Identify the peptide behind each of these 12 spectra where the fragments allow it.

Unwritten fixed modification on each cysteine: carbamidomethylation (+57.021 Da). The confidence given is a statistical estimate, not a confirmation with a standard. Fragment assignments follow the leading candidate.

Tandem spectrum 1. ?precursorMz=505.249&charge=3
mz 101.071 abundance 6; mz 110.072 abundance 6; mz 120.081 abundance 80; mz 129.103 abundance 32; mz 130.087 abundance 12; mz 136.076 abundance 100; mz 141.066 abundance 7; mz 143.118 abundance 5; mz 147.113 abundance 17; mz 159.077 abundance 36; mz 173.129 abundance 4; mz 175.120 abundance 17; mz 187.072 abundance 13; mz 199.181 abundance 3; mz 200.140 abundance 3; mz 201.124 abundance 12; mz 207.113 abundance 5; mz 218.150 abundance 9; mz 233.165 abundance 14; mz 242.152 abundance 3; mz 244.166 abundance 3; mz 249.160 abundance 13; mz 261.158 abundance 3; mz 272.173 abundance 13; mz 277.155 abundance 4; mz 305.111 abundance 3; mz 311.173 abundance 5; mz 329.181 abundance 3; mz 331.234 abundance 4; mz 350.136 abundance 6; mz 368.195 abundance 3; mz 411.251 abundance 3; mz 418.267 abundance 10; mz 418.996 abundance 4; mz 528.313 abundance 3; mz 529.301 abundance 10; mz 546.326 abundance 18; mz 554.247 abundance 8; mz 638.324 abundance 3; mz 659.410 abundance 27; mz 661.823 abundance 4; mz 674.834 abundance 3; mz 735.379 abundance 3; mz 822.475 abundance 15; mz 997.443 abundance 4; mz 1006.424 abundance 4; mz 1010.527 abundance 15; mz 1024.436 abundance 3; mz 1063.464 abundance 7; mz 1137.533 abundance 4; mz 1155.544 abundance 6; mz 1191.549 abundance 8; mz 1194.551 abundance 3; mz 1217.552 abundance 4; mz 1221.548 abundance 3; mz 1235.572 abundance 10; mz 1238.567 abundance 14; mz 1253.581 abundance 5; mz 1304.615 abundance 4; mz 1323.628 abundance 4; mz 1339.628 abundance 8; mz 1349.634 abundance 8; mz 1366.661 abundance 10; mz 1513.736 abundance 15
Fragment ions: no assignments
Interpretation: none found

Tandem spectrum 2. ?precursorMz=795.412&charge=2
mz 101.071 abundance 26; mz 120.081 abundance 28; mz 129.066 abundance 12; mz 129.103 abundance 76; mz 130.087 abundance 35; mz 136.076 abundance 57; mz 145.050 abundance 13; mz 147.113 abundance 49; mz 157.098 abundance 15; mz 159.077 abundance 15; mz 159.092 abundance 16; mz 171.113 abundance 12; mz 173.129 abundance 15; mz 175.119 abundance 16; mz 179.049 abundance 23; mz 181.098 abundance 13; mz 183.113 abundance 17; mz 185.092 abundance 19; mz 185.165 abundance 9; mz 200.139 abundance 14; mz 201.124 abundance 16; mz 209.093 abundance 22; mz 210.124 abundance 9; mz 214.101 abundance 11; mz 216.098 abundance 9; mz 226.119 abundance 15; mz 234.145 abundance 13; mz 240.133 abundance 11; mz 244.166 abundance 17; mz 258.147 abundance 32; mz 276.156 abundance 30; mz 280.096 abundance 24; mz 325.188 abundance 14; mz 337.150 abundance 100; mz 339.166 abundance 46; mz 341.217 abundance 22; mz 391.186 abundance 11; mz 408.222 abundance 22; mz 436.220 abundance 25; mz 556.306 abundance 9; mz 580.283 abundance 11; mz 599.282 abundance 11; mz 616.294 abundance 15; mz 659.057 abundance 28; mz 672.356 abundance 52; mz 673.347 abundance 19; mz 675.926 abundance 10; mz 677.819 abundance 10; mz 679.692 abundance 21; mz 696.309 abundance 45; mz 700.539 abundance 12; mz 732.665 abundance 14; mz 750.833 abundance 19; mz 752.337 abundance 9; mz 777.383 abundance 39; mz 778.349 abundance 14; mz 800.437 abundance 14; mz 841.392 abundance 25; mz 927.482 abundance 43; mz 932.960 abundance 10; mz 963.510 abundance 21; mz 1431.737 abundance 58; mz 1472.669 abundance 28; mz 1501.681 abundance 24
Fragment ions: no assignments
Interpretation: no reliable match

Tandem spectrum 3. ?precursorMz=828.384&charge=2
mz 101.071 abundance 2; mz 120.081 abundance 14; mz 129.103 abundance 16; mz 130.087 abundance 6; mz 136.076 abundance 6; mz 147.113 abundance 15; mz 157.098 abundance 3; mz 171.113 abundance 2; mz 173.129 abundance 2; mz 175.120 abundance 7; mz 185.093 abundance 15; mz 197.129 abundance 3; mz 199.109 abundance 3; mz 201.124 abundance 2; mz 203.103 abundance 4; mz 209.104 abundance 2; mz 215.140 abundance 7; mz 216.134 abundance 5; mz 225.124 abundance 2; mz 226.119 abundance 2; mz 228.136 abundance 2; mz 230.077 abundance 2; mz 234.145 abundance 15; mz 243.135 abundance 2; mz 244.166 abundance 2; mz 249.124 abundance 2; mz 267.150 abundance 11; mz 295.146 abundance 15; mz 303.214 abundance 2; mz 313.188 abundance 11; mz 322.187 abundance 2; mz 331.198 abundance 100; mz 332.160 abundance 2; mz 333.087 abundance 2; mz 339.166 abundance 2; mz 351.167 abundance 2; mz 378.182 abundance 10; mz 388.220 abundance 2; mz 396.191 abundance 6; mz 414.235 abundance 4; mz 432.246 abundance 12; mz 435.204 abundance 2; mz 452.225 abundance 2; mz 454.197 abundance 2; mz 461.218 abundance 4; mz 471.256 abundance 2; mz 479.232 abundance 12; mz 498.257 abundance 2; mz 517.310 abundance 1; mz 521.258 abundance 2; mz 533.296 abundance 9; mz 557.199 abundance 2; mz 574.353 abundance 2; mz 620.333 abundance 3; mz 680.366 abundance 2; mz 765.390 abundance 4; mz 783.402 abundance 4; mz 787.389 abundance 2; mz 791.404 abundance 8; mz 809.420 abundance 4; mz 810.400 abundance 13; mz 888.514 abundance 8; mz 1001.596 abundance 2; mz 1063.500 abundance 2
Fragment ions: no assignments
Interpretation: no peptide assigned

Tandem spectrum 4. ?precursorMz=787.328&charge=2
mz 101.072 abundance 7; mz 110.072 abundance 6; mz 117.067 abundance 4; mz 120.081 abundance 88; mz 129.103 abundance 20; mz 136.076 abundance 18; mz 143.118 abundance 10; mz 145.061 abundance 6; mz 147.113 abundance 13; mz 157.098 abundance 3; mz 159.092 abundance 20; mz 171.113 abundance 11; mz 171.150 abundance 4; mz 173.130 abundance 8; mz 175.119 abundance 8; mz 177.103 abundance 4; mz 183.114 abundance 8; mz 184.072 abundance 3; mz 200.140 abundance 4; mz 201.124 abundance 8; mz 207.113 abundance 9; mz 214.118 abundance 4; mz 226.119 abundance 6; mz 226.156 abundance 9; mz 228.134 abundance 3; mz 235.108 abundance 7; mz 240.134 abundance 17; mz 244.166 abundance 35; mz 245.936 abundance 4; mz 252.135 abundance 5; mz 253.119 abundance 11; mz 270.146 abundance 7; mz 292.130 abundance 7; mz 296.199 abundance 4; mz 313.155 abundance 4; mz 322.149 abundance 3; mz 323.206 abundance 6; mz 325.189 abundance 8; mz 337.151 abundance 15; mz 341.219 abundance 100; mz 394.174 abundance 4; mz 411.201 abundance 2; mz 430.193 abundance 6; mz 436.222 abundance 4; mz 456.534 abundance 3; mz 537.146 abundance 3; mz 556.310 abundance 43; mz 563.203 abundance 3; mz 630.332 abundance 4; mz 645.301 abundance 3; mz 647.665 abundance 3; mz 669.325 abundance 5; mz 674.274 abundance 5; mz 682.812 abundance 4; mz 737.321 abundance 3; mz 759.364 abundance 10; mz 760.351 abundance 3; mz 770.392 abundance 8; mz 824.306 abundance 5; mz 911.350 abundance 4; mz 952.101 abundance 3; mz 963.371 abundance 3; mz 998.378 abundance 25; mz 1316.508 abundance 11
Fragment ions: no assignments
Interpretation: not identified

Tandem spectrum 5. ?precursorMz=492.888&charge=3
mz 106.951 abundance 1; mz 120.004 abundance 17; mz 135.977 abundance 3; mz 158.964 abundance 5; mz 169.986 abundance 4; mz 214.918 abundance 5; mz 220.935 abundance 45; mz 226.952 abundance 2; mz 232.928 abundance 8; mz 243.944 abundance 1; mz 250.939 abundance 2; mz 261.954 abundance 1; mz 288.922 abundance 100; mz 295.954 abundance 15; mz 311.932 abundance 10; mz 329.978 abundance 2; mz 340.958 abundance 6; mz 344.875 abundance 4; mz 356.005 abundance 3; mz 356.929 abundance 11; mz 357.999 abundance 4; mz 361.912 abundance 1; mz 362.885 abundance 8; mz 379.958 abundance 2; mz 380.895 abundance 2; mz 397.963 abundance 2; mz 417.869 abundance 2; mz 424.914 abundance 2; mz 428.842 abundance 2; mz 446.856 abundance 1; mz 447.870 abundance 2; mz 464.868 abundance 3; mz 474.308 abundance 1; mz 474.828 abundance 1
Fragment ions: no assignments
Interpretation: unknown

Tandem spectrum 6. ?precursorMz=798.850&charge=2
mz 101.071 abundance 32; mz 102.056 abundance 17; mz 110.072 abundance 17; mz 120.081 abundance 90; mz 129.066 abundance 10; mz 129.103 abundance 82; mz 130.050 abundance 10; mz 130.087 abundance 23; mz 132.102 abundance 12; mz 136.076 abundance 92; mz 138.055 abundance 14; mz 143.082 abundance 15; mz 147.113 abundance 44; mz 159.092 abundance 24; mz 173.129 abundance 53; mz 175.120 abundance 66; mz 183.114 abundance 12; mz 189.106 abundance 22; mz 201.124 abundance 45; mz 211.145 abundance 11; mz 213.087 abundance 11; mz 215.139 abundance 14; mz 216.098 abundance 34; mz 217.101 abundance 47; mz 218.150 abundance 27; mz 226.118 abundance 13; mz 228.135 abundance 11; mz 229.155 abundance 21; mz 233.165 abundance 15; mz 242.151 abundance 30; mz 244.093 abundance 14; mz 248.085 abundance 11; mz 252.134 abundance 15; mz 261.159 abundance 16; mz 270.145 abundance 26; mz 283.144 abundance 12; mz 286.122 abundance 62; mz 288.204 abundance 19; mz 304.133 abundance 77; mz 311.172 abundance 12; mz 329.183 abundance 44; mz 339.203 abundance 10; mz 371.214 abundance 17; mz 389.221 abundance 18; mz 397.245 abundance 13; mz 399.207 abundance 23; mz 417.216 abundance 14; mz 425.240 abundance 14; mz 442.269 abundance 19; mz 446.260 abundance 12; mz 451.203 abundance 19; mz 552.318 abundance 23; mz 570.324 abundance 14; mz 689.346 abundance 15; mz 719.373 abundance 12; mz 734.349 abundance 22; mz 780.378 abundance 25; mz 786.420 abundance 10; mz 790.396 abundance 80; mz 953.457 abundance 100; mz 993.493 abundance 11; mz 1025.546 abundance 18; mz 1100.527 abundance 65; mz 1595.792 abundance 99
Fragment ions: no assignments
Interpretation: no reliable match

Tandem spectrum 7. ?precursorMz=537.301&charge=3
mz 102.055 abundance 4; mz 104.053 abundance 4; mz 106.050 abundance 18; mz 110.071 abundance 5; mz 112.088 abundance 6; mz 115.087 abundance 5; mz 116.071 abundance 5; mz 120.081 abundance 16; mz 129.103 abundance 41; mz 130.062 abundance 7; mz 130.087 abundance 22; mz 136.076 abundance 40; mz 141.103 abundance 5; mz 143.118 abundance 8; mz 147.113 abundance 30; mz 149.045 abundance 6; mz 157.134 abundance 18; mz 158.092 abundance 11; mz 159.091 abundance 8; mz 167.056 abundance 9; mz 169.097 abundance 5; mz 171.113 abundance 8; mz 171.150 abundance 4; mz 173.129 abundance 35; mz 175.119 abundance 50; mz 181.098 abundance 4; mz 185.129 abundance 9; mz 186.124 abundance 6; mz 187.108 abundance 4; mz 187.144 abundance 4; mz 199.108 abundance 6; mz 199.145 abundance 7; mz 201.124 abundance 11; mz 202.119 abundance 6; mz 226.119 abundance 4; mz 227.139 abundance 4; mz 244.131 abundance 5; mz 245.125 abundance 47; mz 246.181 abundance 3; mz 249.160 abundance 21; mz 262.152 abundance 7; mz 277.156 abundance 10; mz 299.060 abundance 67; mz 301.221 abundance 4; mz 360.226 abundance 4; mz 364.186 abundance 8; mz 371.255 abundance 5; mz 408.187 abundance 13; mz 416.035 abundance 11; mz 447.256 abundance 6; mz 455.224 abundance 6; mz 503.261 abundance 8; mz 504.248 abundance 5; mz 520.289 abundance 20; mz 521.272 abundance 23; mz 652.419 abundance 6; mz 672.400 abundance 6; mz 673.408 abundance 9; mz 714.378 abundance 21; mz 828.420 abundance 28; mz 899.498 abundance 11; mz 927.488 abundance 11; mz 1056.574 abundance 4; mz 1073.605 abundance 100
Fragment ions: no assignments
Interpretation: no confident match

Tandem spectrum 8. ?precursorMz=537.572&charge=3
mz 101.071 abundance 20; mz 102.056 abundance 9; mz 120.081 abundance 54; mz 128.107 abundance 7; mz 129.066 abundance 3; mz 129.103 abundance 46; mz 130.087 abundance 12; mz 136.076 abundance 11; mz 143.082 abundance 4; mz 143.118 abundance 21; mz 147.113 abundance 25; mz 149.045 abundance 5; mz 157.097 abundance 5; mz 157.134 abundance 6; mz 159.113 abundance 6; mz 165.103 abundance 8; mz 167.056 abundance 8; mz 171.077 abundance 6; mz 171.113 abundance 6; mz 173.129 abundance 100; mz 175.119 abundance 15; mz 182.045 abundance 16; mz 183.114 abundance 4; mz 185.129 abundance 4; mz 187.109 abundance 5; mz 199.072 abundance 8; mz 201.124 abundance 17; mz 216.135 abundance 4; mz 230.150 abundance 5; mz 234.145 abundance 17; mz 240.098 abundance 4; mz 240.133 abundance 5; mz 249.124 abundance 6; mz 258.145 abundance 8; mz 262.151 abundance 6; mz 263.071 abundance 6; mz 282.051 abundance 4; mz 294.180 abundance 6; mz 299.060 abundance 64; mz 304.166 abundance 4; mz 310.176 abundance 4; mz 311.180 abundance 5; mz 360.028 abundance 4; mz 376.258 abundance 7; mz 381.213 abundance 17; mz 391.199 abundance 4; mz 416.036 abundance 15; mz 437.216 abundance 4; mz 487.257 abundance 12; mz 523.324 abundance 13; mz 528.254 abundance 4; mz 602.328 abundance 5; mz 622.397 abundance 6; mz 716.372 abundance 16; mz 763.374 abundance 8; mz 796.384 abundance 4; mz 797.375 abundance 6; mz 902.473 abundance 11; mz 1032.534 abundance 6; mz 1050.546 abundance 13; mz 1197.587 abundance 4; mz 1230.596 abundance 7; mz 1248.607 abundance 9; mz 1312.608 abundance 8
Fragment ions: no assignments
Interpretation: not identified

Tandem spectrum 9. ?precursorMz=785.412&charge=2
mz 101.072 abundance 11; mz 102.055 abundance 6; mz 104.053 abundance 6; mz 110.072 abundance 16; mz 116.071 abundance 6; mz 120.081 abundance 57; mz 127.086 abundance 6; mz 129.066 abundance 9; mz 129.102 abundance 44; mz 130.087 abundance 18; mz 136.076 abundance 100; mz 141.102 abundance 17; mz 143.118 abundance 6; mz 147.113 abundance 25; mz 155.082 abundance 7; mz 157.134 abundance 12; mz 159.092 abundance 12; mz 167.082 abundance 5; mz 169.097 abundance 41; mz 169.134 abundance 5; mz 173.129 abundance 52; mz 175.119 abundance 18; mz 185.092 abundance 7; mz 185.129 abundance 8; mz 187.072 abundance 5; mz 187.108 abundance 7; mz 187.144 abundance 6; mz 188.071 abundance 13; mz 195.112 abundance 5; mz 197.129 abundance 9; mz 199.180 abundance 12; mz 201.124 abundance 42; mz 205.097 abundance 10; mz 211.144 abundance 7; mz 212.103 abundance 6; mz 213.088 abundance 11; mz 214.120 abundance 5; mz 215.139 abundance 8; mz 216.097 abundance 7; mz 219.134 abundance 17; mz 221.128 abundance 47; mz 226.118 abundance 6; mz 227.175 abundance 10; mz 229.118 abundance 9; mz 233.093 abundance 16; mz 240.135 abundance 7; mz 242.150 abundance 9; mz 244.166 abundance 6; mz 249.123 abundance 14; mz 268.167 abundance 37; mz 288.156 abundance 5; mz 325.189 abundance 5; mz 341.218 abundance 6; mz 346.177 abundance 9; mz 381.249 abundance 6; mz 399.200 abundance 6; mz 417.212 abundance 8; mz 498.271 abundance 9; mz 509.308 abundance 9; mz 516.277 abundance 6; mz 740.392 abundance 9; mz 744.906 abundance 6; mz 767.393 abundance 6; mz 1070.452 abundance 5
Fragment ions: no assignments
Interpretation: unknown

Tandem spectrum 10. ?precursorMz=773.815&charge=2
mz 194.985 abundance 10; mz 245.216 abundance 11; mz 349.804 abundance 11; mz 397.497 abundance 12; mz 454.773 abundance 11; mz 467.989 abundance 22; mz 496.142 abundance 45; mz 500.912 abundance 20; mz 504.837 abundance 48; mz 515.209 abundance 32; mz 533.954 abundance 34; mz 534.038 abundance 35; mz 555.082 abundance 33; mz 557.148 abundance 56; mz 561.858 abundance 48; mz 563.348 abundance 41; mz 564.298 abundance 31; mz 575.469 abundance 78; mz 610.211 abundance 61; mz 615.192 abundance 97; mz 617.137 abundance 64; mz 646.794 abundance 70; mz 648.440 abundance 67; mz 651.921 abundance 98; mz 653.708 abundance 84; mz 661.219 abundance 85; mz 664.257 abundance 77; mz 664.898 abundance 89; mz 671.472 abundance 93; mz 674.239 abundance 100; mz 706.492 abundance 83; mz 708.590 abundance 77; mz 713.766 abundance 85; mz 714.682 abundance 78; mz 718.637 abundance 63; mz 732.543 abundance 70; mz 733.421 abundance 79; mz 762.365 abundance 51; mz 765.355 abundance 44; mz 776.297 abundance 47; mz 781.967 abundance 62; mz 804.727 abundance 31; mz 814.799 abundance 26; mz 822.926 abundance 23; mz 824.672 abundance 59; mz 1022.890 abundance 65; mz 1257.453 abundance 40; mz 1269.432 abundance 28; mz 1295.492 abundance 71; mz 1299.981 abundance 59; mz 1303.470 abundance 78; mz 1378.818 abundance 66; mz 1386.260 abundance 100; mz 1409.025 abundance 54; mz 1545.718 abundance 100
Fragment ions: y11 1303.47
Interpretation: DKGEYVCDCGTDK (55%)

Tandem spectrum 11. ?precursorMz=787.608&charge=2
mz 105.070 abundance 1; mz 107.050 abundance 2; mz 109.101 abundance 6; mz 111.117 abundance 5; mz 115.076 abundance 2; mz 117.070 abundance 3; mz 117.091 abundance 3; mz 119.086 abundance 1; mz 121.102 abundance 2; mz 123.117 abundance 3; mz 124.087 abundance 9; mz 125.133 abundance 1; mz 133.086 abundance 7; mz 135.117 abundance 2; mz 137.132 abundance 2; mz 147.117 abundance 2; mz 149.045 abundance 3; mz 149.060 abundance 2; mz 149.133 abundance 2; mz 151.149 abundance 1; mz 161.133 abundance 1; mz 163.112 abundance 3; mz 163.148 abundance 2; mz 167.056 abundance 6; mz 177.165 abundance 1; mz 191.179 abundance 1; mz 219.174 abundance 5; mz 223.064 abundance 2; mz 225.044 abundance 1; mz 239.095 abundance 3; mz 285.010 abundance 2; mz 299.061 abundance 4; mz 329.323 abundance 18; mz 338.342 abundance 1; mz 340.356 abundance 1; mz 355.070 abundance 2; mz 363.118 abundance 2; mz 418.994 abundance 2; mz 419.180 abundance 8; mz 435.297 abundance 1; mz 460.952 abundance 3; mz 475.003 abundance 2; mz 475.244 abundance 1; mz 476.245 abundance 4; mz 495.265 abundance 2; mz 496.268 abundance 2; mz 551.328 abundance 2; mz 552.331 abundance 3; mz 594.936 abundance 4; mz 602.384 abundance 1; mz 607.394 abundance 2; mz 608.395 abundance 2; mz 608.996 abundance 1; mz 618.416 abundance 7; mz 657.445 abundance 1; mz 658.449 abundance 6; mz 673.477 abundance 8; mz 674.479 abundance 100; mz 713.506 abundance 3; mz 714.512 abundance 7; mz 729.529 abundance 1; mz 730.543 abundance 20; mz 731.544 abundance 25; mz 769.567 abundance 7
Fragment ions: no assignments
Interpretation: unknown

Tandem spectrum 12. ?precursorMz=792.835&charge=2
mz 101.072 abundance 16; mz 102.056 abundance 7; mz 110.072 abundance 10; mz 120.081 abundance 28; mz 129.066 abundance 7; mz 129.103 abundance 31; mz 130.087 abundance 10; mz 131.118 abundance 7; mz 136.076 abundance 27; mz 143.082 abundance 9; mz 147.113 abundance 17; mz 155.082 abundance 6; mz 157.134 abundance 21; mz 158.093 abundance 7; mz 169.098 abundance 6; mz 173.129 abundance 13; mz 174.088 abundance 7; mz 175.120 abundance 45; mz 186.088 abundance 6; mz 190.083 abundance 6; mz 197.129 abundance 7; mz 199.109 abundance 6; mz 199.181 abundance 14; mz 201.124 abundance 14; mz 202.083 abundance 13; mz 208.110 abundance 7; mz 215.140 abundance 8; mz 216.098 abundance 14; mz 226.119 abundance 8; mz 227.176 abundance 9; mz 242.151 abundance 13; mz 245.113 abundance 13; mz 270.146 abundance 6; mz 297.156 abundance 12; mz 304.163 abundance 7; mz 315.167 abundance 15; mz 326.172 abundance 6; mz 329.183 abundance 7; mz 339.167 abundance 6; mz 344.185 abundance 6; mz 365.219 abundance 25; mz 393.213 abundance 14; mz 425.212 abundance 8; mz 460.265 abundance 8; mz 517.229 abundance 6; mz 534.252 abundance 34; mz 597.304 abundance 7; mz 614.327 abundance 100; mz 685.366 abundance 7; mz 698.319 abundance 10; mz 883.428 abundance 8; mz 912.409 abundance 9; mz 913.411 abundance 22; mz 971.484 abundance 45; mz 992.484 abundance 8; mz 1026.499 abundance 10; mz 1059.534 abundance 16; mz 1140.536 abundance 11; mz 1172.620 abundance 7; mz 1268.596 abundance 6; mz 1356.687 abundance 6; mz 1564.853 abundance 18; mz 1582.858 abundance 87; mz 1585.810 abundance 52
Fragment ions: no assignments
Interpretation: no peptide assigned

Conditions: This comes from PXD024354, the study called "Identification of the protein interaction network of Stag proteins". The sample analysed here came from Homo sapiens. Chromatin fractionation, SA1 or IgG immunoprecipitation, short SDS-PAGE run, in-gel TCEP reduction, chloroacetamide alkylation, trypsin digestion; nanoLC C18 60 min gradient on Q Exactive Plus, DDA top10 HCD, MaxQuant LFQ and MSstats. Enzyme: trypsin. Peaks come from MaxQuant's processed lists, in which most multiply charged fragments are given as 1+.